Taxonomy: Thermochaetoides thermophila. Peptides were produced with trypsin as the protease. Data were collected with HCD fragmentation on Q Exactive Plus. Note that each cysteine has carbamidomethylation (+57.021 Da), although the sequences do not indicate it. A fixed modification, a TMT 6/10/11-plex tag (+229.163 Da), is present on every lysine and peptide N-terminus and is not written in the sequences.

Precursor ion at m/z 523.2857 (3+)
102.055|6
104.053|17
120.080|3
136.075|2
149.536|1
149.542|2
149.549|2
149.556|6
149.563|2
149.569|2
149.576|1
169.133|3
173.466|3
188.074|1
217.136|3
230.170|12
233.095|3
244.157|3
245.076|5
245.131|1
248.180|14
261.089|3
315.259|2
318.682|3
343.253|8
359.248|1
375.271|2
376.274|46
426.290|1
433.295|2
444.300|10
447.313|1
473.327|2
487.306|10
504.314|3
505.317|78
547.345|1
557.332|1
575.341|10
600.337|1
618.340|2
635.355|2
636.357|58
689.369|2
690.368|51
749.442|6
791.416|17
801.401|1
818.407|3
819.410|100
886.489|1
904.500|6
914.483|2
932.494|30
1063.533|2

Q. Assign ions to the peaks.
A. 819.41 (b5) | 505.32 (y2) | 636.36 (y3) | 690.37 (b4) | 376.27 (y1) | 932.49 (b6) | 104.05 (imm M) | 791.42 (a5) | 230.17 (intact tag) | 444.30 (b2) | 575.34 (b3) | 487.31 (y2-H2O) | 343.25 (b1) | 749.44 (y4) | 904.50 (a6) | 102.06 (imm E) | 245.08 (internal DE) | 244.16 (y2-H2O(2+)) | 233.10 (internal TM) | 217.14 (internal LM-CO) | 261.09 (internal ME) | 318.68 (y3(2+)) | 315.26 (a1) | 914.48 (b6-H2O) | 1063.53 (b7) | 547.35 (a3) | 426.29 (b2-H2O) | 801.40 (b5-H2O) | 557.33 (b3-H2O) | 245.13 (internal LM) | 359.25 (y1-NH3)

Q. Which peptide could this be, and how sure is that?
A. ITMDELMEK, near certain

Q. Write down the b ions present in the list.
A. b1, b2, b3, b4, b5, b6 and b7.

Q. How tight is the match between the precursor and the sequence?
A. From the calculated m/z, 523.2874, an error of -3.2 ppm follows.

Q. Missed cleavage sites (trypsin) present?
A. Zero missed sites.